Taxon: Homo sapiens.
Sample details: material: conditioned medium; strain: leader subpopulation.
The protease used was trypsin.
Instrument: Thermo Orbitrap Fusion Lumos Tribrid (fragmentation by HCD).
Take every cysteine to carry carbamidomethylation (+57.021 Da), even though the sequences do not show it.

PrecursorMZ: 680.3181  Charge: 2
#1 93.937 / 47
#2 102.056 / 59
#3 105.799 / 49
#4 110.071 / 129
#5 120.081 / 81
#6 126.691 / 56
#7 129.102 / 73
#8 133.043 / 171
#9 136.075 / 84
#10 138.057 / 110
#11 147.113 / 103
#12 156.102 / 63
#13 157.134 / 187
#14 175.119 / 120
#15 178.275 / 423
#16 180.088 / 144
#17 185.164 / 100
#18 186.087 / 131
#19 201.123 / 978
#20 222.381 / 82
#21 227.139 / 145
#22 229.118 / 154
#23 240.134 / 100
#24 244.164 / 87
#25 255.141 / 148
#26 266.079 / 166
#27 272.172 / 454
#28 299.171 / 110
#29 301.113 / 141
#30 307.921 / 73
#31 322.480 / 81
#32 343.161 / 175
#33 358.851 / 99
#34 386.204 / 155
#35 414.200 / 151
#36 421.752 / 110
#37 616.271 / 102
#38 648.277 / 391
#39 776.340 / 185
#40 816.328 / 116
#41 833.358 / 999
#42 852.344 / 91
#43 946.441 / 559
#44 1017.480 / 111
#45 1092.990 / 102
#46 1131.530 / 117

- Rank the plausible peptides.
  #1 DIGGALGQSCEPR | 99%

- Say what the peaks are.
  833.358: y7; 201.123: a2; 946.441: y8; 272.172: y2; 648.277: y5; 776.340: y6; 343.161: b4; 133.043: immonium C(cam); 386.204: a5; 229.118: b2; 414.200: b5; 186.087: GQ internal; 175.119: y1; 1131.530: y11; 816.328: y7-NH3; 1017.480: y9; 299.171: LGQ internal; 102.056: immonium E

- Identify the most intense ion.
  m/z: 833.358 | Ion: y7 | Description: the last 7 residues (GQSCEPR), charge 1+

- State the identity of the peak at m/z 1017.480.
  Identity of m/z 1017.480: y9 - the last 9 residues (ALGQSCEPR), charge 1+.